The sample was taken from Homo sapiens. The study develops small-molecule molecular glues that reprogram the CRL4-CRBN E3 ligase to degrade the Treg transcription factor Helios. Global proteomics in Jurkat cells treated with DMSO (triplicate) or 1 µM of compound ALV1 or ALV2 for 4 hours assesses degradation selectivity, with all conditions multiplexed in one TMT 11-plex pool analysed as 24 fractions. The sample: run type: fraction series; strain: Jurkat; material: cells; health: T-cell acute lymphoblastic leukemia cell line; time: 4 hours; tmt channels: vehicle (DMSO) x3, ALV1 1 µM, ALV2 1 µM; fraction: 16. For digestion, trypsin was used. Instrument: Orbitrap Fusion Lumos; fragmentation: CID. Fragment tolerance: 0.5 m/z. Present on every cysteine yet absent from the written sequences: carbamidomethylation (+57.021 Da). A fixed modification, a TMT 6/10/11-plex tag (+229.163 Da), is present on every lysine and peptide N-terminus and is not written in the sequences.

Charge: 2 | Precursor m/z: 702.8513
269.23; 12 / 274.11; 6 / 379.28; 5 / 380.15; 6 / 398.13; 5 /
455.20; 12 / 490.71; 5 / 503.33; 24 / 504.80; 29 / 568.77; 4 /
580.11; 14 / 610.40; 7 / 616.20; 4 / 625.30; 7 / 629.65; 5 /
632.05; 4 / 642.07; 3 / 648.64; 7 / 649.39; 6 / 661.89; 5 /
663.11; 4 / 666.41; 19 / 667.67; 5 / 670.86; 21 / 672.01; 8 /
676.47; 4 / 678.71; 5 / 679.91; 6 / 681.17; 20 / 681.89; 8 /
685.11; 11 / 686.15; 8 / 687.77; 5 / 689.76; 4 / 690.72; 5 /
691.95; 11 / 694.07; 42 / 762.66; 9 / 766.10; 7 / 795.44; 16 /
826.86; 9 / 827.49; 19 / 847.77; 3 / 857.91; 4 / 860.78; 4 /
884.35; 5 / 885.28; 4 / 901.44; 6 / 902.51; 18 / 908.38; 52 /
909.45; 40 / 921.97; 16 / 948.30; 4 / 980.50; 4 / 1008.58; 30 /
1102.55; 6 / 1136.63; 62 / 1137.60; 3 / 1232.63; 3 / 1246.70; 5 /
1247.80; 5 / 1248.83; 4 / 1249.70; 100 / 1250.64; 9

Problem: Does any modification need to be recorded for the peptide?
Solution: No, there is none to report.

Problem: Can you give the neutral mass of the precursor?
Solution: 1403.688 Da, from (m/z − 1.00728) × 2.

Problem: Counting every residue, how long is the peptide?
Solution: Residue count: 10.

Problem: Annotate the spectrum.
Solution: y2 +IH at 269.23; y5 +NVQ at 610.40; y7 +YE at 902.51; b3 +GTD at 503.33; b4 +Y at 666.41; b5 +E at 795.44; b7 +NV at 1008.58; b8 +Q at 1136.63; b9 +I at 1249.70; y3-H2O at 379.28; b4-NH3 at 649.39; b9-NH3 at 1232.63; a7 at 980.50; precursor-H2O 2+ at 694.07; b8 iso1 at 1137.60; b9 iso1 at 1250.64

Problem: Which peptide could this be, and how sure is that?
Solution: GTDYENVQIH (very high, 99%)

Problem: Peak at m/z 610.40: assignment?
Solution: m/z 610.40 represents y5, namely the last 5 residues (NVQIH), charge 1+.

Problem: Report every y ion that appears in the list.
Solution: y2, y5 and y7.